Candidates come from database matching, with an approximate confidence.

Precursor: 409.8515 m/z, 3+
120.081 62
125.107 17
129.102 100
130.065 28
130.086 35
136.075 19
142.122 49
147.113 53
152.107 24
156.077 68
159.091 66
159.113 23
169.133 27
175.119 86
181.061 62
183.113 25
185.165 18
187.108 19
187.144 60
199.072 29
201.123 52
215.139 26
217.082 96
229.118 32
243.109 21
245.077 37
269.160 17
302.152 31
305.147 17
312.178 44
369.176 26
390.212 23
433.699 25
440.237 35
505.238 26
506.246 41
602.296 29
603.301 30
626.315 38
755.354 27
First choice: DEVEEWQHR
How sure: very strong, 99%
Modified residues: none
Bonds covered: 6 of 8
Protein: Ezrin (Ezr, P26040)
Peptide ends: one end was not made by the enzyme
Residues the ladder does not order: D1-E2, V3-E4
Peak annotations:
m/z 159.09: imm W
m/z 175.12: y1+
m/z 217.08: a2+
m/z 245.08: b2+
m/z 305.15: y4-NH3++
m/z 312.18: y2+
m/z 369.18: y5-H2O++
m/z 433.70: y6-H2O++
m/z 440.24: y3+
m/z 626.32: y4+
m/z 755.35: y5+

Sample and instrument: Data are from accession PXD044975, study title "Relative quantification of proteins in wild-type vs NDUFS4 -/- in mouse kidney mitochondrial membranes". Biological source: Mus musculus. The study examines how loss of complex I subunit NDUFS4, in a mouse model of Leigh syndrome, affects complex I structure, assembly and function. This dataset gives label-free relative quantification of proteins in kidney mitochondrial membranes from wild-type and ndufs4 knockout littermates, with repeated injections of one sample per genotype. Experimental condition: material: kidney mitochondrial membranes; genotype: Ndufs4 knockout (-/-); health: Leigh syndrome model; time: age 4-5 weeks. Protease used: trypsin. The fragmentation method was HCD, and the measurements were made on Q Exactive HF.